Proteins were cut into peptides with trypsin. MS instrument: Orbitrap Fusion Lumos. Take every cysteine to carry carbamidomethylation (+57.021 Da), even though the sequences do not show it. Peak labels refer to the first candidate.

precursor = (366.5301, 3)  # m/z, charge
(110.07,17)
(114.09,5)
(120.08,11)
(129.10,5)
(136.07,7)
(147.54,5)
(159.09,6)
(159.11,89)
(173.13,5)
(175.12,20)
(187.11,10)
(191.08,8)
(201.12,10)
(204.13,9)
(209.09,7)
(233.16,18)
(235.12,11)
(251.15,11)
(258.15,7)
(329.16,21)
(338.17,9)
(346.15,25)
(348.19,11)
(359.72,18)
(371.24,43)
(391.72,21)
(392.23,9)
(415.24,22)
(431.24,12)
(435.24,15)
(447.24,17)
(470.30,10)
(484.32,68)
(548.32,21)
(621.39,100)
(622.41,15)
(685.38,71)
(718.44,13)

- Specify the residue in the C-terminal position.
  Arginine, symbol R.

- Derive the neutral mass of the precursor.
  1096.568 Da [(m/z − 1.00728) × 3].

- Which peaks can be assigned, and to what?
  175.12 y1+; 435.24 y3+; 548.32 y4+; 685.38 y5+; 391.72 y6++; 187.11 b2+; 258.15 y2-CH4SO+; 371.24 y3-CH4SO+; 484.32 y4-CH4SO+; 621.39 y5-CH4SO+; 718.44 y6-CH4SO+; 359.72 y6-CH4SO++; 447.24 y7-H2O++; 159.11 a2+; 110.07 imm. H

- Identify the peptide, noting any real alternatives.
  * SVEPHLLM[+15.9949]R - 99%